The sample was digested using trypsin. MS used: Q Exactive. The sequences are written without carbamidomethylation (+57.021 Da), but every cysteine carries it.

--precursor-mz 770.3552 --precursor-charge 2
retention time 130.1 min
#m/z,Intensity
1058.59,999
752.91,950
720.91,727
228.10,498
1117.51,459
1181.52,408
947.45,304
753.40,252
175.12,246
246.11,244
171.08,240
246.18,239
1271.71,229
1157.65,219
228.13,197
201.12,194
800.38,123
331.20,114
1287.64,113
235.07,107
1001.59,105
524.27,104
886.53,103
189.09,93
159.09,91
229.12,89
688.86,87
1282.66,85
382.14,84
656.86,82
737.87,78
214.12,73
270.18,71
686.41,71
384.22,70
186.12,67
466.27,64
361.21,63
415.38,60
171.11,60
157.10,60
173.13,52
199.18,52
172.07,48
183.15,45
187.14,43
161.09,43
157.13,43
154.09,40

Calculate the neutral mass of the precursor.
1538.696 Da, which is the difference m/z − 1.00728 multiplied by 2.

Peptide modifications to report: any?
Yes. To report: oxidation on M6.

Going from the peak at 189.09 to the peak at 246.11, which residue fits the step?
The spacing comes out at 57.02. That corresponds to glycine (G), residue mass 57.02.

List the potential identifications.
STGISM(+15.99)FFEYDVK
Confidence in the match: fairly confident

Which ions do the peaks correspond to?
{"228.10": "b3-H2O", "1117.51": "y9-CH4SO", "1181.52": "y9", "947.45": "y7", "246.11": "b3", "171.08": "b2-H2O", "246.18": "y2", "800.38": "y6", "524.27": "y4", "189.09": "b2", "382.14": "internal SM(+15.99)F", "361.21": "y3", "161.09": "a2"}